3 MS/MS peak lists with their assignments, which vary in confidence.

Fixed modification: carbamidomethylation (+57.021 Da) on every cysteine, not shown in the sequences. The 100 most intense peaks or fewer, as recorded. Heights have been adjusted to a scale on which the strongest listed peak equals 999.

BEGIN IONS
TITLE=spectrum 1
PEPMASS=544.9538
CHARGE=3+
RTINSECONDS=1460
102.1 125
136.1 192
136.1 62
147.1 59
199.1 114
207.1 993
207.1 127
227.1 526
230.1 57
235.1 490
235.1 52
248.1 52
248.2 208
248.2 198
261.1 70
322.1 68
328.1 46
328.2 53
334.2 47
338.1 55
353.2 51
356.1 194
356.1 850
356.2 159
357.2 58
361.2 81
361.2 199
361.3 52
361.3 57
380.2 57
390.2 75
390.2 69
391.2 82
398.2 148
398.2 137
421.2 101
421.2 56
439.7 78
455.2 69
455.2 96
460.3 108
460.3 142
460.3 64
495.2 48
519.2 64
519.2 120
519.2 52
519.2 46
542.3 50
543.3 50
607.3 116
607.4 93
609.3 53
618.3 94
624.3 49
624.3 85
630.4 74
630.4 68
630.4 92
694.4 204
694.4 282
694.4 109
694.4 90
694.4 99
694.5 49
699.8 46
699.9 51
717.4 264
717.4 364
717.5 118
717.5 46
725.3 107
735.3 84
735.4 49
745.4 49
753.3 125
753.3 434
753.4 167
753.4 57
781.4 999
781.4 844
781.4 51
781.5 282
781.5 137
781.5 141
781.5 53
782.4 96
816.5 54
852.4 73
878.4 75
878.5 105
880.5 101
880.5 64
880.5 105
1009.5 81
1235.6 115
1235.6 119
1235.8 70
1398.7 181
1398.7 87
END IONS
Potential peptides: {"TVVPVVWAAAYGDER": "very low, 30%"}
Fragment assignments: y7 = 781.4; y6^2+ = 356.1; immonium Y = 136.1; y7^2+ or b7^2+ = 391.2

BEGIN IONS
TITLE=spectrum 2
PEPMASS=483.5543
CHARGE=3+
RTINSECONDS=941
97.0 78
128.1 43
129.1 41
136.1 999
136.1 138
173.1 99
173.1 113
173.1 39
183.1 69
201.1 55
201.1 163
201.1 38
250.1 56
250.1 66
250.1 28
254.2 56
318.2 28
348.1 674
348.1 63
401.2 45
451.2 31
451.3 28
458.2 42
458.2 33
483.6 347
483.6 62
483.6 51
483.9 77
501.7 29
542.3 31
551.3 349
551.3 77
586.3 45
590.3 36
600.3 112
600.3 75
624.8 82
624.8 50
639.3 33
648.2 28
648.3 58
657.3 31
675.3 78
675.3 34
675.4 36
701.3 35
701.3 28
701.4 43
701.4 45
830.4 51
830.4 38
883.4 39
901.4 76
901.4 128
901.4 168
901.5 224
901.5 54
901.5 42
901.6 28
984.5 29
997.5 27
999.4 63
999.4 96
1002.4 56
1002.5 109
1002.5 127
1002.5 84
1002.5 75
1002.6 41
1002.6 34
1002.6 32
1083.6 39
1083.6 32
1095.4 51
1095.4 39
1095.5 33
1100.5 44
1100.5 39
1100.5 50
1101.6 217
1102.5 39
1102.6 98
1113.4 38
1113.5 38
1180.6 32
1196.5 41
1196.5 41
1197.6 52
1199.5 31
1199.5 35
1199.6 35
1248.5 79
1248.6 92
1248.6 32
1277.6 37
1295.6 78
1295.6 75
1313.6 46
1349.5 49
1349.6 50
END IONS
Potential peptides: {"AEFCFVM(+15.99)NAGMR": "low, 40%", "AEFCFVMNAGM(+15.99)R": "very low, 5%"}
Same sequence; the site is what is uncertain.
Fragment assignments (best match): b3 or y6^2+ = 348.1; y9^2+ = 551.3; b7 = 901.5; y9 = 1101.6; b2 = 201.1; a2 = 173.1; y10 = 1248.6; y10^2+ = 624.8; b2-18 = 183.1; y9 isotope = 1102.5

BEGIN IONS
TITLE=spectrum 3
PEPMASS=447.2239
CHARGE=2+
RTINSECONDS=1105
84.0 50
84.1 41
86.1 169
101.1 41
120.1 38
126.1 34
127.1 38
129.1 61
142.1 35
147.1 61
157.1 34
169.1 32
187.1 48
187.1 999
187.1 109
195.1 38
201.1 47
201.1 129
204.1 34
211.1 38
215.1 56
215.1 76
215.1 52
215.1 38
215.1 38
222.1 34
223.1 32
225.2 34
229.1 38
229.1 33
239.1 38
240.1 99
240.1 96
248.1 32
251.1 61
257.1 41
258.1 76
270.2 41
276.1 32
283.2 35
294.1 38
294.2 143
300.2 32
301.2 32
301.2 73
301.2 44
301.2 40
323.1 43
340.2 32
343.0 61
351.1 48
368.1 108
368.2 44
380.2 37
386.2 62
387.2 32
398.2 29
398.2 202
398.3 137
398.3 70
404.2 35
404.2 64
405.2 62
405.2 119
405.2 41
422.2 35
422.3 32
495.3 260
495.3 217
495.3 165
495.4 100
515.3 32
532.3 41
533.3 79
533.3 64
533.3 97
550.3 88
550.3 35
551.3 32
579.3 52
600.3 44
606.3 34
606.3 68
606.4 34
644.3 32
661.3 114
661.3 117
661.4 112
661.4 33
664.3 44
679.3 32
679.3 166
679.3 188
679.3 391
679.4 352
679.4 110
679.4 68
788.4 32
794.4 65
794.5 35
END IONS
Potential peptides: {"WREAGM(+15.99)K": "fairly high, 90%"}
Fragment assignments: y2 = 294.2; y4-17 = 405.2; y5-18 = 533.3; y1 = 147.1; y3 = 351.1; b5 = 600.3; y4 = 422.2

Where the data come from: Development of CHAMP, a method enriching protein N-terminal peptides by TrypN digestion followed by strong cation exchange chromatography without chemical derivatization. These runs are gradient SCX fractions of TrypN-digested HEK293T cell lysate peptides, each analysed by nanoLC-MS/MS to map where N-terminal and internal peptides elute. Proteins were cut into peptides with trypsin. Instrument for these spectra: Orbitrap Fusion Lumos. MS2 resolution: low (0.5 m/z tolerance).